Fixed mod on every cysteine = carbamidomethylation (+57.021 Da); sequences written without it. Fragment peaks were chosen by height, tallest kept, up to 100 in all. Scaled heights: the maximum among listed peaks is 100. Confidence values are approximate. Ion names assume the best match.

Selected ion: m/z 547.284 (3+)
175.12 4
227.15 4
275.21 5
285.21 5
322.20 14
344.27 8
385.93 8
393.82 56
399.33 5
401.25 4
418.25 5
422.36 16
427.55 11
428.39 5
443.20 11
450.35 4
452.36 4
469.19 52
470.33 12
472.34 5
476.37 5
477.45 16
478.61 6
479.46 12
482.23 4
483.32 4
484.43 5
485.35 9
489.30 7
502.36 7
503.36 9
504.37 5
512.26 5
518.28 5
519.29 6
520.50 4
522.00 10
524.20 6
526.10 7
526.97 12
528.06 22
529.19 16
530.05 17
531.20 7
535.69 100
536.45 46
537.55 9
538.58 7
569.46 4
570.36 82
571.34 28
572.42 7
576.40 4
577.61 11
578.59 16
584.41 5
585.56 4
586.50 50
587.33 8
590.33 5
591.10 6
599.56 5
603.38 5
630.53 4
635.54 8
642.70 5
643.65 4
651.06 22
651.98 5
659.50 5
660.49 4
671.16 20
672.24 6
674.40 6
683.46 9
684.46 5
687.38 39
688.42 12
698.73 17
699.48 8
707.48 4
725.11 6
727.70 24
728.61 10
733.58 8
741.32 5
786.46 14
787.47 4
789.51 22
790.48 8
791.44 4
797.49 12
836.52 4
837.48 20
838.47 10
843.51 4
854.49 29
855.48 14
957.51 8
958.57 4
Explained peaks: [(535.69, "b10²⁺"), (570.36, "y4"), (393.82, "b7²⁺"), (469.19, "y3"), (586.50, "b11²⁺"), (687.38, "b6"), (854.49, "y7"), (571.34, "y4 iso1"), (651.06, "b12-H2O²⁺"), (837.48, "y7-NH3"), (477.45, "y8²⁺"), (422.36, "b8²⁺"), (855.48, "y7 iso1"), (786.46, "b7"), (322.20, "y2"), (470.33, "y3 iso1"), (526.97, "b10-H2O²⁺"), (479.46, "b9²⁺"), (688.42, "b6 iso1"), (797.49, "y6"), (443.20, "b4"), (838.47, "y7-NH3 iso1"), (683.46, "y5"), (733.58, "b13²⁺"), (957.51, "b9"), (684.46, "y5 iso1"), (787.47, "b7 iso1"), (843.51, "b8"), (707.48, "y12²⁺"), (175.12, "y1"), (958.57, "b9 iso1"), (227.15, "b2")]
Ranked matches:
#1 (+42.01)-IATDPFVGNLTFFR | 0.75
Observed mass: 1638.830 Da

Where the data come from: Digestion: trypsin. The measurements were made on LTQ Orbitrap Velos. Fragment m/z values are accurate only to about 0.5.